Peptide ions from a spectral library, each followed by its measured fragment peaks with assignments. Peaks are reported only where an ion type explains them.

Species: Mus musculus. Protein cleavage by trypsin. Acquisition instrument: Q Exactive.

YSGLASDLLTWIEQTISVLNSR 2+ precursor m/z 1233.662
x 175.1190 rel 0.130 label y1
x 187.1080 rel 0.180 label int(SV)
x 242.1500 rel 0.060 label int(GLA)
x 262.1500 rel 0.060 label y2
x 290.1130 rel 0.140 label b3-H2O
x 308.1240 rel 0.110 label b3
x 329.1830 rel 0.130 label int(SGLA)
x 376.1940 rel 0.240 label y3
x 489.2780 rel 0.400 label y4
x 492.2450 rel 0.100 label b5
x 588.3460 rel 0.130 label y5
x 675.3780 rel 0.490 label y6
x 694.3000 rel 0.190 label b7
x 779.3920 rel 0.110 label a8
x 788.4640 rel 0.140 label y7
x 807.3930 rel 0.210 label b8
x 889.5100 rel 0.230 label y8
x 920.4690 rel 0.130 label b9
x 1003.5100 rel 0.130 label b10-H2O
x 1017.5800 rel 0.200 label y9
x 1146.6100 rel 0.750 label y10
x 1189.5900 rel 0.130 label b11-H2O
x 1207.6100 rel 0.110 label b11
x 1259.7000 rel 0.650 label y11
x 1445.7800 rel 0.900 label y12
x 1546.8199 rel 1.000 label y13
x 1659.9100 rel 0.460 label y14
x 1888.0300 rel 0.150 label y16
x 1975.0699 rel 0.270 label y17
x 2046.1100 rel 0.180 label y18
Match probability: 90%

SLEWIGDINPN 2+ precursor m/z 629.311
x 102.0550 rel 0.040 label immonium E
x 133.0610 rel 0.070 label y1
x 159.0920 rel 0.160 label immonium W
x 173.1290 rel 0.330 label a2
x 183.1130 rel 0.030 label b2-H2O
x 201.1230 rel 0.270 label b2
x 213.0870 rel 0.100 label y2-NH3
x 228.1340 rel 0.040 label int(IN)
x 230.1130 rel 1.000 label y2
x 272.1750 rel 0.040 label int(WI-CO)
x 286.1390 rel 0.050 label int(IGD)
x 288.1330 rel 0.030 label int(EW-CO)
x 298.1190 rel 0.030 label int(EW-H2O)
x 300.1700 rel 0.030 label int(WI)
x 302.1710 rel 0.010 label a3
x 316.1290 rel 0.070 label int(EW)
x 327.1290 rel 0.050 label y3-NH3
x 330.1650 rel 0.200 label b3
x 344.1560 rel 0.090 label y3
x 400.1850 rel 0.050 label int(GDIN)
x 411.2040 rel 0.020 label int(LEW-H2O)
x 429.2150 rel 0.010 label int(LEW)
x 472.2190 rel 0.040 label int(WIGD)
x 488.2520 rel 0.040 label a4
x 498.2360 rel 0.030 label b4-H2O
x 516.2450 rel 0.120 label b4
x 612.2620 rel 0.020 label y6-NH3
x 742.3690 rel 0.020 label y7
x 783.3660 rel 0.020 label b7-H2O
x 801.3750 rel 0.030 label b7
x 914.4570 rel 0.020 label b8
Match probability: 99%

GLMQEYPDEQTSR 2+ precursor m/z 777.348
x 136.0760 rel 0.090 label immonium Y
x 143.1180 rel 0.150 label a2
x 171.1130 rel 0.080 label b2
x 175.1200 rel 0.080 label y1
x 258.1080 rel 0.050 label int(QE)
x 260.1070 rel 0.250 label int(MQ)
x 302.1510 rel 0.040 label b3
x 389.1490 rel 0.080 label int(MQE)
x 491.2560 rel 0.050 label y4
x 617.7650 rel 0.050 label y10-H2O 2+
x 620.3010 rel 0.070 label y5
x 832.3800 rel 1.000 label y7
x 995.4390 rel 0.480 label y8
x 1124.4800 rel 0.400 label y9
Match probability: 99%